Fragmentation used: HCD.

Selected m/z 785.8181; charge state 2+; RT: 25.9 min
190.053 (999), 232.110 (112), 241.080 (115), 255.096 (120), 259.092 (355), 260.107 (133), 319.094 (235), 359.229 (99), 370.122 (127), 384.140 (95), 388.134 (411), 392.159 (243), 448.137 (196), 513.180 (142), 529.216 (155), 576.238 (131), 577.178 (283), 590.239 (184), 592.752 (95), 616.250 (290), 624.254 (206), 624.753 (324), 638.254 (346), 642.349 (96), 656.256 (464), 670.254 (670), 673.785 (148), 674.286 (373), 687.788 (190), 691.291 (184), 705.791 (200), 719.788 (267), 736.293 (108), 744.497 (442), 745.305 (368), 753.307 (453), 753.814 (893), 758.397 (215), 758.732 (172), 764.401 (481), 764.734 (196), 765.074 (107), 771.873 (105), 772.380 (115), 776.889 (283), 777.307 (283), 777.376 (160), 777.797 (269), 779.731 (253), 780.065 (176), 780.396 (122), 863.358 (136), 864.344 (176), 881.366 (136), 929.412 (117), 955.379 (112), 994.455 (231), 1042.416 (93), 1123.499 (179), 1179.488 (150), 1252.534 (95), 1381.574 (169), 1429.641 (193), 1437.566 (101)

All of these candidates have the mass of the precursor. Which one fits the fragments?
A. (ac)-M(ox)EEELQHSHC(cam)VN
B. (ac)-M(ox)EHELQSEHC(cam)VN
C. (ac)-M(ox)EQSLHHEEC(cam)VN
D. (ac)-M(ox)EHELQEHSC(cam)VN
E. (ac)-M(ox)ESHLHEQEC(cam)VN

(ac)-M(ox)EEELQHSHC(cam)VN, candidate A. Matching the b and y ions to the spectrum gives 19 for A, 13 for B, 10 for C, 13 for D and 10 for E.

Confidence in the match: firm
Labelled peaks: {"b(1)": 190.053, "b(2)-CH4SO": 255.096, "b(2)": 319.094, "internal-EEE-H2O": 370.122, "b(3)-CH4SO": 384.140, "internal-EEE": 388.134, "y(3)": 392.159, "b(3)": 448.137, "b(4)-CH4SO": 513.180, "y(4)": 529.216, "b(4)": 577.178, "b(9)++": 590.239, "y(5)": 616.250, "b(10)++": 670.254, "y(11)++": 691.291, "b(11)++": 719.788, "y(6)": 753.307, "parent-CH4SO++": 753.814, "parent-NH3++": 777.307, "y(7)-H2O": 863.358, "y(7)-NH3": 864.344, "y(7)": 881.366, "b(7)": 955.379, "y(8)": 994.455, "b(8)": 1042.416, "y(9)": 1123.499, "y(10)": 1252.534, "y(11)": 1381.574}